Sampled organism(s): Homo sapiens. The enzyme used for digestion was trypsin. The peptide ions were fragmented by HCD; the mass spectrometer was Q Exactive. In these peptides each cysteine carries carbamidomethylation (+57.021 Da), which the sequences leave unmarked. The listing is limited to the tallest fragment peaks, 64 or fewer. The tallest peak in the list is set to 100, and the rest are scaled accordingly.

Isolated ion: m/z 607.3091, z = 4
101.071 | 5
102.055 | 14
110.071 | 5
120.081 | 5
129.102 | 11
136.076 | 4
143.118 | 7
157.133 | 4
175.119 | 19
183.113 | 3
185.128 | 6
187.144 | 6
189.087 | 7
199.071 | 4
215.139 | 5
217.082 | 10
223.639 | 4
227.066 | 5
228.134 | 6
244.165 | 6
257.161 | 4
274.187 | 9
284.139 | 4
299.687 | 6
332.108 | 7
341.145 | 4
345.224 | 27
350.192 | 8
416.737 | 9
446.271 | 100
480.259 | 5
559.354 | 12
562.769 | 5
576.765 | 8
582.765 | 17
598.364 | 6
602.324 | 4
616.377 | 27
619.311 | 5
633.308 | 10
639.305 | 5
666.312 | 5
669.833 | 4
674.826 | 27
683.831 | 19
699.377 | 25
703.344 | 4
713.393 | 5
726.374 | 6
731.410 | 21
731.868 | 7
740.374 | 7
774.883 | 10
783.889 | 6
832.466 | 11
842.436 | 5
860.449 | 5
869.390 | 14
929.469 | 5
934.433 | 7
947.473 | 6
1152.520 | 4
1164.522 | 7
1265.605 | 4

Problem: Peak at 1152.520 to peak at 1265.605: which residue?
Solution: Taking the difference yields 113.085, in agreement with leucine or isoleucine (L/I), residue mass 113.084.

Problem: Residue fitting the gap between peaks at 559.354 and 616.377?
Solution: Observed difference: 57.023. Matching residue: glycine (G). Residue mass: 57.021.

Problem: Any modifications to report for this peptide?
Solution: No modifications to list.

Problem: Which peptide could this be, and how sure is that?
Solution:
1. LNKDTCHPWLTISEDGLTAVR (99%)

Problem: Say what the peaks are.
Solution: [(446.271, "y4"), (345.224, "y3"), (616.377, "y6"), (674.826, "b11-H2O²⁺"), (731.410, "y7"), (683.831, "b11²⁺"), (175.119, "y1"), (869.390, "b7"), (102.055, "imm(E)"), (559.354, "y5"), (633.308, "b10²⁺"), (217.082, "internal-DT"), (774.883, "b13-H2O²⁺"), (274.187, "y2"), (576.765, "b9²⁺"), (332.108, "internal-SED"), (934.433, "b16²⁺"), (740.374, "b12²⁺"), (189.087, "internal-DT-CO"), (187.144, "internal-LT-CO"), (947.473, "y9"), (598.364, "y6-H2O"), (228.134, "b2"), (299.687, "y6-H2O²⁺"), (783.889, "b13²⁺"), (929.469, "y9-H2O"), (215.139, "internal-LT"), (713.393, "y7-H2O"), (860.449, "y8"), (842.436, "y8-H2O"), (110.071, "imm(H)"), (223.639, "y4²⁺"), (257.161, "y2-NH3"), (284.139, "internal-PW"), (199.071, "internal-DT-H2O"), (1265.605, "b10"), (1152.520, "b9")]

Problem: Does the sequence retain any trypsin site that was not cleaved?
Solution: Yes, 1: after K3.

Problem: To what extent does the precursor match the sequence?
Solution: Error in ppm: +0.5 (calculated m/z 607.3088).